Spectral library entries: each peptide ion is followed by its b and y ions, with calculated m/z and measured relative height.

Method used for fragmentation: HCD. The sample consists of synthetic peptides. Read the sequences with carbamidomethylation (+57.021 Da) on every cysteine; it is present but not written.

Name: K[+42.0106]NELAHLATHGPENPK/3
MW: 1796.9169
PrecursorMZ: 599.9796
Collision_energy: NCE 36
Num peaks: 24
147.113 13 y1
244.166 73 y2
285.156 40 b2
358.208 22 y3
368.193 15 b6++
389.696 13 y7++
414.198 44 b3
440.220 7 y8++
532.280 10 y10++
584.304 36 y5
600.810 37 y11++
636.328 11 y12++
641.325 100 y6
692.870 24 y13++
735.378 13 b6
757.392 9 y14++
778.384 52 y7
814.413 25 y15++
879.432 31 y8
919.500 9 b8
950.469 68 y9
1063.553 28 y10
1200.612 11 y11
1271.649 9 y12

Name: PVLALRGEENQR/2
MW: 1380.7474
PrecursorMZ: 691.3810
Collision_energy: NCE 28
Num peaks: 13
175.119 71 y1
197.128 78 b2
303.178 15 y2
310.213 32 b3
381.250 30 b4
417.220 100 y3
546.263 89 y4
650.435 54 b6
732.327 98 y6
836.499 76 b8
965.541 84 b9
1079.584 18 b10
1207.643 34 b11

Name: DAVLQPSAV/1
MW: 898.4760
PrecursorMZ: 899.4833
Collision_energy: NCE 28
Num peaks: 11
187.071 14 b2
189.123 2 y2
276.155 5 y3
286.140 84 b3
373.208 100 y4
399.224 34 b4
501.267 10 y5
527.282 12 b5
614.351 1 y6
624.335 2 b6
782.404 3 b8

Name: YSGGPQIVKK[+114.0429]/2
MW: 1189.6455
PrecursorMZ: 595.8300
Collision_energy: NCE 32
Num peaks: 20
251.103 29 b2
261.156 50 y1
308.124 3 b3
365.146 10 b4
389.251 100 y2
413.761 83 y6++
442.272 20 y7++
470.782 10 y8++
488.319 81 y3
514.298 9 y9++
590.257 7 b6
601.403 48 y4
703.341 6 b7
729.462 14 y5
802.409 4 b8
826.515 53 y6
883.536 26 y7
930.504 2 b9
940.557 54 y8
1027.589 40 y9

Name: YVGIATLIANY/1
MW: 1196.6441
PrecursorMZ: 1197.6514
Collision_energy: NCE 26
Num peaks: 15
263.139 6 b2
296.124 9 y2
320.160 10 b3
367.161 12 y3
433.245 23 b4
480.245 8 y4
504.282 23 b5
593.329 10 y5
605.329 48 b6
694.377 14 y6
718.413 100 b7
765.414 7 y7
831.497 55 b8
902.535 21 b9
1016.578 8 b10

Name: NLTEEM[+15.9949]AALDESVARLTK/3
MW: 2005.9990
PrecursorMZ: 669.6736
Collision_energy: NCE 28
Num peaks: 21
147.113 3 y1
228.134 20 b2
248.160 3 y2
329.182 4 b3
452.267 1 y8++
509.780 2 y9++
517.346 1 y4
566.322 3 y10++
588.383 2 y5
601.841 3 y11++
637.359 6 y12++
710.877 9 y13++
774.483 3 y7
775.398 20 y14++
839.919 26 y15++
890.443 100 y16++
903.526 5 y8
946.985 2 y17++
1018.553 6 y9
1131.637 4 y10
1202.674 3 y11

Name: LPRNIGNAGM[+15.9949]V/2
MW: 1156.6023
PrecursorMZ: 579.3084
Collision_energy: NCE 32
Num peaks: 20
118.086 5 y1
265.122 27 y2
322.143 10 y3
367.245 4 b3
383.222 11 b7++
393.180 3 y4
418.741 10 b8++
447.251 20 b9++
481.288 10 b4
520.769 7 b10++
522.766 3 y10++
564.245 1 y6
594.372 13 b5
651.394 14 b6
765.437 41 b7
836.474 31 b8
893.495 100 b9
947.473 3 y9
1040.531 11 b10
1044.526 6 y10

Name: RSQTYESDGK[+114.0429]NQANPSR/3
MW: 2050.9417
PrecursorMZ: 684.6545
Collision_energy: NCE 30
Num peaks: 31
175.119 10 y1
244.140 1 b2
262.151 6 y2
359.204 100 y3
372.199 8 b3
393.696 3 y7++
473.247 72 y4
484.209 3 b8++
514.765 13 y8++
543.276 15 y9++
544.284 73 y5
600.789 4 y10++
633.789 19 b10++
636.310 30 b5
644.305 8 y11++
672.342 48 y6
690.811 18 b11++
754.840 12 b12++
765.353 48 b6
786.385 81 y7
790.358 12 y13++
847.380 17 b14++
852.385 19 b7
939.422 2 b16++
967.412 47 b8
1024.433 26 b9
1028.523 5 y8
1085.545 5 y9
1200.572 4 y10
1266.571 9 b10
1287.604 4 y11

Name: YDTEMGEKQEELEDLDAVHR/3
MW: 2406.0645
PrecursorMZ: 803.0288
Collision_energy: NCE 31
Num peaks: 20
175.119 46 y1
279.098 69 b2
312.178 31 y2
380.145 12 b3
411.246 15 y3
482.283 60 y4
509.188 12 b4
597.310 85 y5
710.394 42 y6
727.311 10 b12++
791.397 15 y13++
825.421 81 y7
884.429 38 y15++
949.949 50 y16++
954.464 100 y8
1014.471 12 y17++
1064.994 29 y18++
1067.548 35 y9
1122.508 27 y19++
1211.489 10 b10

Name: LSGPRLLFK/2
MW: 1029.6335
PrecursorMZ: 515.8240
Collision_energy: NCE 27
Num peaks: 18
147.113 65 y1
201.123 15 b2
294.181 45 y2
312.695 2 b6++
369.237 4 b7++
387.255 3 y6++
407.265 6 y3
415.766 38 y7++
442.771 3 b8++
459.282 51 y8++
511.299 3 b5
520.349 2 y4
624.383 13 b6
737.467 76 b7
773.503 6 y6
830.525 36 y7
884.535 100 b8
917.557 33 y8